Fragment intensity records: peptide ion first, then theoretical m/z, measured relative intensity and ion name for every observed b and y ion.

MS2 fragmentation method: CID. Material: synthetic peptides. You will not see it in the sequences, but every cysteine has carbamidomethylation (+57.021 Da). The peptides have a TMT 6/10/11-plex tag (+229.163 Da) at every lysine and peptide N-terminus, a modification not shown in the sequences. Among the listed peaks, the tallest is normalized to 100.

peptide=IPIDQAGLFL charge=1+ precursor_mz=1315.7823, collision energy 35
440.307 2 b2
553.391 8 b3
668.418 100 b4
796.477 23 b5
867.514 29 b6
924.535 34 b7
973.535 56 y9
1037.619 99 b8
1184.688 100 b9

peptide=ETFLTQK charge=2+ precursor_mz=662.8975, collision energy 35
359.213 72 b1
359.737 7 y4^2
376.276 73 y1
433.271 4 y5^2
460.260 31 b2
483.795 3 y6^2
504.334 36 y2
605.382 80 y3
607.329 55 b3
718.466 47 y4
720.413 56 b4
821.461 39 b5
865.534 46 y5
949.519 37 b6
966.582 100 y6

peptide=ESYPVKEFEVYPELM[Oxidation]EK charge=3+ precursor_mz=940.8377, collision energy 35
359.213 2 b1
376.276 3 y1
446.245 2 b2
496.270 6 y6^2
505.318 4 y2
577.802 2 y7^2
581.847 5 b6^2
609.308 6 b3
646.369 14 b7^2
652.354 2 y3
706.361 4 b4
719.903 4 b8^2
765.438 4 y4
784.424 48 b9^2
805.429 3 b5
833.958 44 b10^2
894.480 2 y5
915.490 100 b11^2
991.533 34 y6
1008.542 2 y12^2
1028.538 8 b13^2
1085.080 9 b14^2
1106.602 10 y14^2
1154.596 14 y7
1158.597 4 b15^2
1188.134 4 y15^2
1223.119 6 b16^2
1231.650 4 y16^2
1253.665 7 y8
1291.730 2 b7
1382.708 2 y9
1529.776 3 y10
1567.841 2 b9
1658.818 2 y11
1666.909 4 b10
1829.973 4 b11

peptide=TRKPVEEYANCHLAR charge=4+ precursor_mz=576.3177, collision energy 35
175.119 10 y1
244.163 1 b2^2
246.156 14 y2
248.653 8 y4^2
281.141 1 y7^3
314.548 3 b4^3
328.668 12 y5^2
331.218 1 b1
347.571 4 b5^3
359.240 37 y3
378.510 1 y9^3
385.690 9 y6^2
390.585 34 b6^3
421.208 7 y7^2
422.792 8 b3^2
433.599 75 b7^3
454.547 4 y11^3
471.318 3 b4^2
487.319 10 b2
487.954 49 b8^3
496.299 60 y4
502.740 32 y8^2
511.633 76 b9^3
520.853 5 b5^2
549.647 100 b10^3
567.261 37 y9^2
585.374 14 b6^2
602.991 49 b11^3
605.984 3 y13^3
631.783 2 y10^2
648.677 38 b12^3
649.895 57 b7^2
656.330 32 y5
658.018 6 y14^3
681.317 6 y11^2
686.372 26 b13^3
710.051 63 b14^3
729.843 6 y12^2
731.427 57 b8^2
766.945 51 b9^2
770.373 38 y6
823.967 72 b10^2
841.410 13 y7
903.982 20 b11^2
908.472 2 y13^2
972.512 2 b12^2
986.523 3 y14^2
1004.473 7 y8
1133.516 4 y9